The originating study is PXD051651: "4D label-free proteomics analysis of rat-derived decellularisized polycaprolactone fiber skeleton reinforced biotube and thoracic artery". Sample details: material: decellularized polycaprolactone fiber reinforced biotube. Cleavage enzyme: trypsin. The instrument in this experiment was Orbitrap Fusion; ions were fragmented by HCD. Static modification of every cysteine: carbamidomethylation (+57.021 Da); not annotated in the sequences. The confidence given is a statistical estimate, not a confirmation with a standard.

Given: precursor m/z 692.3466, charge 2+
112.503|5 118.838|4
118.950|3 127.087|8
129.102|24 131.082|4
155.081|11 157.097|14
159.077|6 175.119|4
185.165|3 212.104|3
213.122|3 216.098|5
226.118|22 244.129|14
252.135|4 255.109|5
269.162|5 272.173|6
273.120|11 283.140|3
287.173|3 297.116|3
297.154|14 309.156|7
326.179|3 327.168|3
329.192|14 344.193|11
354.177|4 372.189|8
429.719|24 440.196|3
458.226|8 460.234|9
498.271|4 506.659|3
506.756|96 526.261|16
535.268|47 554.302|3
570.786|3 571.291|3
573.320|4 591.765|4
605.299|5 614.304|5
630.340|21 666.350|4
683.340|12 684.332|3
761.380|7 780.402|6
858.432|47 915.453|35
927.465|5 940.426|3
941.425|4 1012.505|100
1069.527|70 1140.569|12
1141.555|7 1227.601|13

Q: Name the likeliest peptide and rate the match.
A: GVSAGPGPMGLMGPR 0.99

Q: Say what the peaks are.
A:
127.087: internal-GP-CO
129.102: a2+
131.082: internal-SA-CO
155.081: internal-GP
157.097: b2+
159.077: internal-SA
175.119: y1+
212.104: internal-GPG
216.098: internal-SAG
226.118: b3-H2O+
244.129: b3+
252.135: internal-PGP
272.173: y2+
283.140: internal-AGPG
297.154: b4-H2O+
309.156: internal-GPGP
329.192: y3+
344.193: a5+
354.177: b5-H2O+
372.189: b5+
429.719: y8++
440.196: internal-PGPMG
458.226: y9++
460.234: y4+
506.756: y10++
526.261: b7+
535.268: y11++
570.786: y12++
571.291: y12++ isotope
573.320: y5+
605.299: b8-H2O+
614.304: y13++
630.340: y6+
683.340: p-H2O++
761.380: y7+
858.432: y8+
915.453: y9+
1012.505: y10+
1069.527: y11+
1140.569: y12+
1227.601: y13+

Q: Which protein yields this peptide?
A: Collagen alpha-2(I) chain (Col1a2, P02466), residues 91 to 105.

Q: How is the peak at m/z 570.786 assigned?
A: m/z 570.786 is y12++: the last 12 residues (AGPGPMGLMGPR), charge 2+.